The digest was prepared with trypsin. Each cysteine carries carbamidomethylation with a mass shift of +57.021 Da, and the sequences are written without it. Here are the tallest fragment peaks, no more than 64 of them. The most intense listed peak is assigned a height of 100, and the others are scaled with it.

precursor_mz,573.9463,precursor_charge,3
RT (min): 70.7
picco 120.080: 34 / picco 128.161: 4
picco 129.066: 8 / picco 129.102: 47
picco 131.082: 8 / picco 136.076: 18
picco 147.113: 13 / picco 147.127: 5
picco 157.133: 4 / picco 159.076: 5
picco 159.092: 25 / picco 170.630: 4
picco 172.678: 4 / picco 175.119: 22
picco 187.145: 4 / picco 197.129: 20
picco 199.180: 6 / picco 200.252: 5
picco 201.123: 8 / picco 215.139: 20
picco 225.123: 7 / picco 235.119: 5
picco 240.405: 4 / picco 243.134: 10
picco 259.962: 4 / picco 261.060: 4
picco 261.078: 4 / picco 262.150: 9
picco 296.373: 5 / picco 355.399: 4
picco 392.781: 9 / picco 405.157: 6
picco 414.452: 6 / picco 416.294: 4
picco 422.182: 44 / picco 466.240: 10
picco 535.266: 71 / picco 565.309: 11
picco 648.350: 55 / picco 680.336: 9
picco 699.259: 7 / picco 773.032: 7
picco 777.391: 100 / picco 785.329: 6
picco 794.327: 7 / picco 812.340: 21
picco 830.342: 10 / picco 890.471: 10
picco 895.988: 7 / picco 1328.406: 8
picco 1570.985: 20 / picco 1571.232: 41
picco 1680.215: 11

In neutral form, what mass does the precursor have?
Neutral mass: 1718.817 Da; formula: (m/z − 1.00728) × 3.

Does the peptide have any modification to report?
No, there is none to report.

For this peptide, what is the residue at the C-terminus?
The residue is arginine (R).

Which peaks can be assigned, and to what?
129.066 is b2 | 131.082 is internal GT-CO | 159.076 is internal GT | 175.119 is y1 | 215.139 is internal IE-CO | 225.123 is internal IE-H2O | 243.134 is internal IE | 262.150 is y2 | 405.157 is y3-NH3 | 422.182 is y3 | 535.266 is y4 | 648.350 is y5 | 699.259 is b8-H2O | 777.391 is y6 | 812.340 is b9-H2O | 890.471 is y7

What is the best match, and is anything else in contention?
GAGTDEDALIEILCSR
Probability: 99%
Close rivals: none found

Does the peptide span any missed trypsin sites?
No missed sites.